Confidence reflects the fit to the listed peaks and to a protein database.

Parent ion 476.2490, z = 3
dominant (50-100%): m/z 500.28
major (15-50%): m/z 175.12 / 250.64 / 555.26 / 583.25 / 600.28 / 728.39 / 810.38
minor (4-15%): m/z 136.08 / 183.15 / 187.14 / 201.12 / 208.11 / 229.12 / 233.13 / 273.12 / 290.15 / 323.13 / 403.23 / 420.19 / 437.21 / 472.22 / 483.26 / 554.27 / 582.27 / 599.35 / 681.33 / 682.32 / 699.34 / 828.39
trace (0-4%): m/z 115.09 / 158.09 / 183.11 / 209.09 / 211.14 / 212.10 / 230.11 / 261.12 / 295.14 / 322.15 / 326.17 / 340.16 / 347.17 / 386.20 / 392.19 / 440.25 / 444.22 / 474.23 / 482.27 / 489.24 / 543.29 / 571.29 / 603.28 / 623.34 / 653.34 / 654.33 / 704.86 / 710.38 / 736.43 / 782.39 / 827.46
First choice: QPGGPYVEVPLDR [0.99]
PTMs: none
Chemical formula: C64H99N17O20
Mass error: -0.0 ppm
Share of listed intensity explained: 85%
Protein: Cell cycle control protein 50B (TMEM30B, Q3MIR4)
Location: 181-193
Species: Homo sapiens
Observed mass: 1425.725 Da
Assigned peaks:
  175.12 y1
  290.15 y2
  403.23 y3
  500.28 y4
  250.64 y4++
  599.35 y5
  728.39 y6
  827.46 y7
  340.16 b4
  437.21 b5
  600.28 b6
  699.34 b7
  828.39 b8
  158.09 y1-NH3
  273.12 y2-NH3
  386.20 y3-NH3
  482.27 y4-H2O
  483.26 y4-NH3
  710.38 y6-H2O
  208.11 b2-H2O
  209.09 b2-NH3
  322.15 b4-H2O
  323.13 b4-NH3
  420.19 b5-NH3
  582.27 b6-H2O
  583.25 b6-NH3
  681.33 b7-H2O
  682.32 b7-NH3
  810.38 b8-H2O
  183.15 internal PL-CO
  201.12 internal VE-CO
  211.14 internal PL
  212.10 internal PGG
  229.12 internal VE
  233.13 internal PY-CO
  261.12 internal PY
  326.17 internal EVP
  472.22 internal PGGPY
  571.29 internal PGGPYV
  136.08 immonium Y

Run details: The analysed material came from Homo sapiens. The digestion used trypsin. Which fragmentation method? HCD.